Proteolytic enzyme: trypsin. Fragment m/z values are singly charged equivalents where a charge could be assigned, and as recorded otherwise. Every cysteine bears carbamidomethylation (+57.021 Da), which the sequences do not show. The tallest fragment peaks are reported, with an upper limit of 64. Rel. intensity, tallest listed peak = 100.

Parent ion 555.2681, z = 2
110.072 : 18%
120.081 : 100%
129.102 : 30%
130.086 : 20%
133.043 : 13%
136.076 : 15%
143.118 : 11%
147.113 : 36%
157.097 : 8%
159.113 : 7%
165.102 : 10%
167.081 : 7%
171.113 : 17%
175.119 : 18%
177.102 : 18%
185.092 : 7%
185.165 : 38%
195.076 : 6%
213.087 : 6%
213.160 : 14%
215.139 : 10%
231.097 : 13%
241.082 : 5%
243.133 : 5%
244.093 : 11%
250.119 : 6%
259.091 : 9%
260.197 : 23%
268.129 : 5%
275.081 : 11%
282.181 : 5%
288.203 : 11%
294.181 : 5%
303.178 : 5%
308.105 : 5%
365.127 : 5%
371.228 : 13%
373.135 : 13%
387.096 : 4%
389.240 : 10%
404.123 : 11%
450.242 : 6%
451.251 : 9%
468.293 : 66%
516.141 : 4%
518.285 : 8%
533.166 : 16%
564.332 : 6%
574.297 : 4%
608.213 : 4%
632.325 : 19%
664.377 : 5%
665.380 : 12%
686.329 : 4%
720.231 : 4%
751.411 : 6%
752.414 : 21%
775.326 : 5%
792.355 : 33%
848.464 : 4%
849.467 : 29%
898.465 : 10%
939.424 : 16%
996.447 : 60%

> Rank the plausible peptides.
IGFCNEEIK
ID confidence: very strong, 99%

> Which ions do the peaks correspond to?
y(1) +K (147.113), y(2) +I (260.197), y(3) +E (389.240), y(4) +E (518.285), y(5) +N (632.325), y(6) +C (792.355), y(7) +F (939.424), y(8) +G (996.447), b(2) +IG (171.113), y(1)-H2O (129.102), y(1)-NH3 (130.086), y(3)-H2O (371.228), y(6)-NH3 (775.326), a(2) (143.118), int. GFC (365.127), int. NEE (373.135), int. CNE (404.123), int. CNEE (533.166), imm F (120.081), imm C(cam) (133.043)

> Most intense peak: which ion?
The ion at m/z 120.081 is imm F, corresponding to the immonium ion of phenylalanine.

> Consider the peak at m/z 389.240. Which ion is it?
m/z 389.240 represents y(3), namely the last 3 residues (EIK), charge 1+.